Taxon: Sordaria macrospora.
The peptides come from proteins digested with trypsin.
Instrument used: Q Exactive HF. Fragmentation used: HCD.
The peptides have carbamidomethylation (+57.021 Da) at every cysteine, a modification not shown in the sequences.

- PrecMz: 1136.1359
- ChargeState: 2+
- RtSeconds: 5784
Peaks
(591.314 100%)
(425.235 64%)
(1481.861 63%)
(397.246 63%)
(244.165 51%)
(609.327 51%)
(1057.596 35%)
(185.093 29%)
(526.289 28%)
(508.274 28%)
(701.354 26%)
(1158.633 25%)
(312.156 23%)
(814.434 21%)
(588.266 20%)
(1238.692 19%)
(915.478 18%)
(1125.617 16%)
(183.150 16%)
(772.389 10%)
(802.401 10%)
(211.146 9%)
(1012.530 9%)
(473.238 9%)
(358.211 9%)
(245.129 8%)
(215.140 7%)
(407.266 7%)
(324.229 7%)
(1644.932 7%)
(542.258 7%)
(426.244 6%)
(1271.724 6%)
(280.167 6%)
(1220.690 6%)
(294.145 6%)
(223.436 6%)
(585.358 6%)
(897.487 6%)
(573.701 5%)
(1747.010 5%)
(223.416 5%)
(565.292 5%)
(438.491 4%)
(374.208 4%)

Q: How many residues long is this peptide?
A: Number of residues: 20.

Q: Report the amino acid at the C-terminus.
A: It is lysine (K).

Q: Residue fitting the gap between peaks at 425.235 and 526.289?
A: Taking the difference yields 101.054, in agreement with threonine (T), residue mass 101.048.

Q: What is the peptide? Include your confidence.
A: [Gln->pyro-Glu]-QSLLTTYPLLTPFIDDIIPK
Estimated probability: 99%

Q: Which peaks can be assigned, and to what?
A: 244.165 = y(2)+, 585.358 = y(5)+, 1057.596 = y(9)+, 1158.633 = y(10)+, 1271.724 = y(11)+, 1481.861 = y(13)+, 1644.932 = y(14)+, 312.156 = b(3)+, 425.235 = b(4)+, 526.289 = b(5)+, 294.145 = b(3)-H2O+, 508.274 = b(5)-H2O+, 609.327 = b(6)-H2O+, 772.389 = b(7)-H2O+, 397.246 = a(4)+, 183.150 = internal-PL-CO, 211.146 = internal-PL, 215.140 = internal-LT, 245.129 = internal-PF, 324.229 = internal-PLL, 358.211 = internal-PFI, 374.208 = internal-YPL, 473.238 = internal-PFID, 588.266 = internal-PFIDD, 701.354 = internal-PFIDDI

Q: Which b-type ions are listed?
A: b3, b4 and b5.

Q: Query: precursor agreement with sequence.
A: By calculation the m/z is 1136.1298, which means an error of +5.4 ppm.